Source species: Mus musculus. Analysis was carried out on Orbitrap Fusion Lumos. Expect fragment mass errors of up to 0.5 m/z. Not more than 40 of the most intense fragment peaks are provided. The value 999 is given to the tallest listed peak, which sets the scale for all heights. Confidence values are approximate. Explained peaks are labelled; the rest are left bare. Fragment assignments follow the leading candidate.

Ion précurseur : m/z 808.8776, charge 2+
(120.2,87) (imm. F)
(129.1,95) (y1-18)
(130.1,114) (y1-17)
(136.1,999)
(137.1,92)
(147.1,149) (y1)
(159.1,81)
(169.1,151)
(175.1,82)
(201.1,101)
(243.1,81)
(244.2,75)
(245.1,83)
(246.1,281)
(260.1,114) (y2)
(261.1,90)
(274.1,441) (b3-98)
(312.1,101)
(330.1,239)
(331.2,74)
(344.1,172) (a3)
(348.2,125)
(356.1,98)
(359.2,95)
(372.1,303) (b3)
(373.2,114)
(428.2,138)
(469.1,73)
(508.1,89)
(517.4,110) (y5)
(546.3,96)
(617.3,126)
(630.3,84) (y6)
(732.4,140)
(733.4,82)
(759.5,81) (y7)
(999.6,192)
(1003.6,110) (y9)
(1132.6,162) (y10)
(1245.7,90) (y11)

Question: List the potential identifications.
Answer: S[Phospho]GFIEEDELGSILK
Probability: 0.99

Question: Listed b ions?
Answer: b3.

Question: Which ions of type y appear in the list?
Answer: y1, y2, y5, y6, y7, y9, y10 and y11.